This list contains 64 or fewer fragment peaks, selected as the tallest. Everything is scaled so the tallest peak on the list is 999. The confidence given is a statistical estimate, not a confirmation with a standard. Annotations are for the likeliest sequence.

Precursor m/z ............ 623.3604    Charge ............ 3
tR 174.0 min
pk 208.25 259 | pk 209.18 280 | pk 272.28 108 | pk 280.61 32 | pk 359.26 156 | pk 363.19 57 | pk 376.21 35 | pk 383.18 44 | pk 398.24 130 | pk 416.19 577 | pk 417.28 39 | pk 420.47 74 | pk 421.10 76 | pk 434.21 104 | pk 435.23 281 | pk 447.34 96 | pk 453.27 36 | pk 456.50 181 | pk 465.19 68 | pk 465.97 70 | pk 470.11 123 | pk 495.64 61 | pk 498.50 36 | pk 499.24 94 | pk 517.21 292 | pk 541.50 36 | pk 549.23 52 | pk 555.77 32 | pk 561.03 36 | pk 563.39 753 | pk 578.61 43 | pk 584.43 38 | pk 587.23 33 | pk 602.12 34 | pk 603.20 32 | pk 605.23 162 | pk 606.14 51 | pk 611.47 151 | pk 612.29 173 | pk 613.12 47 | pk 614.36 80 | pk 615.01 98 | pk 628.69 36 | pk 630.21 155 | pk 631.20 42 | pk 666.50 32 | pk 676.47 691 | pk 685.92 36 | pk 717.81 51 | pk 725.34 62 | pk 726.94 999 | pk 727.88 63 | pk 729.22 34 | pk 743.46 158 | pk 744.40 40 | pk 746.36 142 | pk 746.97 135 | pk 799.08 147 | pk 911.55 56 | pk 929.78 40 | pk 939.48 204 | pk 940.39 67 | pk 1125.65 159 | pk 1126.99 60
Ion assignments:
mz,ion
272.28,y2+
359.26,y3+
416.19,y4+
517.21,y5+
465.19,y8++
939.48,b6+
676.47,b9++
726.94,b10++
799.08,b12++
398.24,y4-H2O+
499.24,y5-H2O+
456.50,y8-H2O++
746.36,b11-H2O++
563.39,y10++ or b7++
743.46,y7+ or b4+
1125.65,y10+ or b7+
417.28,y4+ isotope
940.39,b6+ isotope
Suggested sequence: (tmt)-LWVDPVWLLTGSPR (99%)
Formula: C87[13C]4H139N20[15N]O21
Monoisotopic mass: 1867.0559 Da
Precursor error: +1.9 ppm
Matched intensity: 58%
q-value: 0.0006
Measured neutral mass: 1867.059 Da
Order not fixed by the main ion series: L1-V6, W7-L9, P13-R14

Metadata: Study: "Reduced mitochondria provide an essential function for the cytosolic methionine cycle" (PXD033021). The biological material was derived from Paratrimastix pyriformis. The sample: material: cells; tmt channels: differential centrifugation subcellular fractions (LOPIT). The peptides come from proteins digested with trypsin. Instrument: Orbitrap Fusion, CID. Low-resolution MS/MS; allow 0.5 m/z on fragment masses.